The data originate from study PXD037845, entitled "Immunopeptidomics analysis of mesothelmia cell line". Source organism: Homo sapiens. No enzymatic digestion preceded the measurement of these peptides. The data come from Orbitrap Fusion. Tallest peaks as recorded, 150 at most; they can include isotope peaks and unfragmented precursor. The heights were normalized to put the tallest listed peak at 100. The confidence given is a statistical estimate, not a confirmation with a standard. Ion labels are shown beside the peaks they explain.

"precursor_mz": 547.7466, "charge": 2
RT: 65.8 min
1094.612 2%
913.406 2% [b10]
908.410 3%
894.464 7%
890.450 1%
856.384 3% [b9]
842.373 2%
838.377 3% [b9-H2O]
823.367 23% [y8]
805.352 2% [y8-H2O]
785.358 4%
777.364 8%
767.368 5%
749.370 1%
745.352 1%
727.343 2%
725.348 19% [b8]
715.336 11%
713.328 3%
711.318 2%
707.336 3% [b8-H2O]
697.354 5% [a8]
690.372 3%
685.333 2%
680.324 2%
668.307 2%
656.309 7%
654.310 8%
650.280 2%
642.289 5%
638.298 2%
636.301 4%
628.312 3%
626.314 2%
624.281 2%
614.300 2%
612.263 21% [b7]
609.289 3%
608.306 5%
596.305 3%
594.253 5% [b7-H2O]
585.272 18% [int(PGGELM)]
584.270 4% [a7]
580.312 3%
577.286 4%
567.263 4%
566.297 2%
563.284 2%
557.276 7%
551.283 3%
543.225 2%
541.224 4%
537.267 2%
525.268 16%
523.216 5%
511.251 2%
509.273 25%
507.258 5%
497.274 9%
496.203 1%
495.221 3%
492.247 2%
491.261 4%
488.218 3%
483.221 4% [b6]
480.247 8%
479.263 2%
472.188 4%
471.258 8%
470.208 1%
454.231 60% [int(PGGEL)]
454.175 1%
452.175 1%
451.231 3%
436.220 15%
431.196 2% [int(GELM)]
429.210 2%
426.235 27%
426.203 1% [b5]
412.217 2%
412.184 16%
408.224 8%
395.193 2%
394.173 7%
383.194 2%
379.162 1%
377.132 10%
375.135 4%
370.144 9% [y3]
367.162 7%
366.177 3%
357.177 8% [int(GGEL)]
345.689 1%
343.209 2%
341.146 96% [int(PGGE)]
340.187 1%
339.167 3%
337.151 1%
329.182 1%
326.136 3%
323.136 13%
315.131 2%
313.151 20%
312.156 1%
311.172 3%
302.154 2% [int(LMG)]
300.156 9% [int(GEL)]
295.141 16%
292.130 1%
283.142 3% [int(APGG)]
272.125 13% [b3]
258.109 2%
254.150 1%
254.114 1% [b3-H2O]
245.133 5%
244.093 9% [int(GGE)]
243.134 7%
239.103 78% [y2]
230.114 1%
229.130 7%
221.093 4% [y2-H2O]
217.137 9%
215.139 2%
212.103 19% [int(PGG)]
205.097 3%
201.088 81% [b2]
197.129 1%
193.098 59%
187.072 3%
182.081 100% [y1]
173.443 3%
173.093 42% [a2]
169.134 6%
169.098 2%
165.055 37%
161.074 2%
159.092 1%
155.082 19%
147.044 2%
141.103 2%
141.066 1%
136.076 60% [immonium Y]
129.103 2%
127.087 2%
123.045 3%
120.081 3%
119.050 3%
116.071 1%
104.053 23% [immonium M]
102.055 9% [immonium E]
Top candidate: AEAPGGELMGY (prob. 99%)
Mods: none
Chemical formula: C47H71N11O17S
Precursor mass error: +3.3 ppm
Cleavages seen: 8 of 10
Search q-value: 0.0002
Taxon: Homo sapiens
Measured neutral mass: 1093.479 Da